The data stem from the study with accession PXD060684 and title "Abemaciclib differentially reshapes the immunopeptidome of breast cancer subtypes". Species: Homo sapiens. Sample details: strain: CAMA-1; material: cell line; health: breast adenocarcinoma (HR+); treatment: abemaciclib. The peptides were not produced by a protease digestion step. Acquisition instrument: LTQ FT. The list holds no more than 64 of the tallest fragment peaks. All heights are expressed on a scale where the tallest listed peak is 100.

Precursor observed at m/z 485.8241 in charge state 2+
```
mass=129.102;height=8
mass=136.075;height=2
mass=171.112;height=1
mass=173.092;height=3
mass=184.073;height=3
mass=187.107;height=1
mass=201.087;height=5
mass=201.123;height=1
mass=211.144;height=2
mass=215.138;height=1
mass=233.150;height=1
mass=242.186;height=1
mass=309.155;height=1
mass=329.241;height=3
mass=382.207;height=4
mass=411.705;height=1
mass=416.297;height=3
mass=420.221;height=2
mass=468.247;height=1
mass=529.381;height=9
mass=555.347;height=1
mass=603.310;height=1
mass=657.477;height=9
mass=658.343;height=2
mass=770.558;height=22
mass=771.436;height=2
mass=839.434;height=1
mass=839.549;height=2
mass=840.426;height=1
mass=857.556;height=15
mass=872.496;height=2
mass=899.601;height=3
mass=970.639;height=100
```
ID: AELKIKRL - 0.80 or AELKLRLK - 0.15
More than one sequence is compatible with the scan.
What each peak is for the first candidate:
```
mass=129.102;height=8 = ?
mass=136.075;height=2 = ?
mass=171.112;height=1 = ?
mass=173.092;height=3 = a2
mass=184.073;height=3 = ?
mass=187.107;height=1 = ?
mass=201.087;height=5 = b2
mass=201.123;height=1 = ?
mass=211.144;height=2 = ?
mass=215.138;height=1 = ?
mass=233.150;height=1 = ?
mass=242.186;height=1 = ?
mass=309.155;height=1 = ?
mass=329.241;height=3 = y5^2+
mass=382.207;height=4 = ?
mass=411.705;height=1 = ?
mass=416.297;height=3 = y3
mass=420.221;height=2 = ?
mass=468.247;height=1 = ?
mass=529.381;height=9 = y4
mass=555.347;height=1 = b5
mass=603.310;height=1 = ?
mass=657.477;height=9 = y5
mass=658.343;height=2 = ?
mass=770.558;height=22 = y6
mass=771.436;height=2 = ?
mass=839.434;height=1 = ?
mass=839.549;height=2 = b7
mass=840.426;height=1 = ?
mass=857.556;height=15 = ?
mass=872.496;height=2 = ?
mass=899.601;height=3 = y7
mass=970.639;height=100 = prec
```